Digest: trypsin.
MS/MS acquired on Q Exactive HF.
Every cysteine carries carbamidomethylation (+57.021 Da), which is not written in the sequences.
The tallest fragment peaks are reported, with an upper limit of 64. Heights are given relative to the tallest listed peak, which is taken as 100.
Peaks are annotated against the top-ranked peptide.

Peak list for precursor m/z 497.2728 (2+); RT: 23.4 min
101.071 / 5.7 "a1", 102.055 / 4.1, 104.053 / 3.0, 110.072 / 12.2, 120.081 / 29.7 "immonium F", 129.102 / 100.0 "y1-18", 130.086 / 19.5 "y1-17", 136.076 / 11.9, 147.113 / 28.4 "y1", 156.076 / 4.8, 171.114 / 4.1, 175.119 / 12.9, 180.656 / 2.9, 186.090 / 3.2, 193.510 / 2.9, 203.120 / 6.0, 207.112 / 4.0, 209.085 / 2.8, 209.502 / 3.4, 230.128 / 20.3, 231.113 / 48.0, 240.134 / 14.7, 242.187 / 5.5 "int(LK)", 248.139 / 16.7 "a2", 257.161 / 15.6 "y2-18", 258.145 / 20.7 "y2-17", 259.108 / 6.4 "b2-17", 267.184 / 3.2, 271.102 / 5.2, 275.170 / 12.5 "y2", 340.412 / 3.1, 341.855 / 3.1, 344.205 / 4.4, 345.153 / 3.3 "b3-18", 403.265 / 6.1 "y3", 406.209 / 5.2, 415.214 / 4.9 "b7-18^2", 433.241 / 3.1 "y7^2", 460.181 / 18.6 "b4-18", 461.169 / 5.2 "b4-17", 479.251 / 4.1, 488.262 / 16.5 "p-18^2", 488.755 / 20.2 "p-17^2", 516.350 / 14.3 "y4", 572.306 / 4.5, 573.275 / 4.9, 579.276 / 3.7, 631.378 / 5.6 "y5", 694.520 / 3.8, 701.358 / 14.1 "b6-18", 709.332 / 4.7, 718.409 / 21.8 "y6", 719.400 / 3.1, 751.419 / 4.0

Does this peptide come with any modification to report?
No, nothing to report.

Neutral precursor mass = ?
Neutral mass: 992.531 Da; formula: (m/z − 1.00728) × 2.

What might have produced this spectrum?
- QFSDLKQK, 99%

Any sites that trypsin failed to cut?
Count: 1. Location: after K6.

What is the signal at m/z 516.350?
m/z 516.350 is identified as y4, representing the last 4 residues (LKQK), charge 1+.

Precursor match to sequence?
The m/z calculates to 497.2718, so the error is +2.0 ppm.

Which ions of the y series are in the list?
y1, y2, y3, y4, y5, y6 and y7.